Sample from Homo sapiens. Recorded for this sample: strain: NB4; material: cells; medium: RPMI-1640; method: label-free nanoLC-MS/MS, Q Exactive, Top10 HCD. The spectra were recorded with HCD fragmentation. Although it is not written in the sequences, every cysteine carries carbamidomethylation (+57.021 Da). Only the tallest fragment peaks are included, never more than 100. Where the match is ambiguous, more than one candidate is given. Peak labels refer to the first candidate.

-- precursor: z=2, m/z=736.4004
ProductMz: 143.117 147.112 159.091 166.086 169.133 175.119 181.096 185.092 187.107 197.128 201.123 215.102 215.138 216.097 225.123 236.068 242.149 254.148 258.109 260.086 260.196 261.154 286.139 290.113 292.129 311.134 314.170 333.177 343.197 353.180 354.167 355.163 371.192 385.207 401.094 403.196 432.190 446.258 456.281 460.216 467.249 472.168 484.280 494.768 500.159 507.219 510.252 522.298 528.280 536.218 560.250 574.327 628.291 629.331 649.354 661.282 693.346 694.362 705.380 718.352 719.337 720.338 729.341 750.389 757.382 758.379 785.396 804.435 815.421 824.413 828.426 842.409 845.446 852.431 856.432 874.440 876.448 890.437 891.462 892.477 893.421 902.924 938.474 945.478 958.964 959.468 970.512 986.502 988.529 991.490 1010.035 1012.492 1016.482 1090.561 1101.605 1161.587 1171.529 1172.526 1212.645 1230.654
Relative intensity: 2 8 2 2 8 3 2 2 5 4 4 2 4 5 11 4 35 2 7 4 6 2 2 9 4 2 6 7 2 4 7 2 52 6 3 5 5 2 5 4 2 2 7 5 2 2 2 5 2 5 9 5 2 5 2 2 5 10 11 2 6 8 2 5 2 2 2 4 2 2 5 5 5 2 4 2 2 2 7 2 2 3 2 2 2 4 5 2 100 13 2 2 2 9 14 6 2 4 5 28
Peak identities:
147.112,y1
185.092,PS internal
187.107,SV internal
197.128,TL-H2O internal
215.138,TL internal
216.097,SQ internal
225.123,b2-NH3
242.149,b2
258.109,QE internal
260.196,y2
343.197,a3
353.180,b3-H2O
354.167,b3-NH3
371.192,b3
456.281,a4
467.249,b4-NH3
484.280,b4
494.768,y9(2+)
628.291,PSVSQE internal
705.380,y6
804.435,y7
874.440,y8-NH3
970.512,y9-H2O
988.529,y9
1101.605,y10
1212.645,y11-H2O
1230.654,y11
Top hit: LQELPSVSQETLK
Estimated confidence: 99%
Mass error: -4.6 ppm; Matched intensity: 55%; From protein: Protein IWS1 homolog (IWS1, Q96ST2); Position in protein: 641-653; Measured neutral mass: 1470.786 Da; Order not fixed by the main ion series: L1-Q2, P5-S6, S8-T11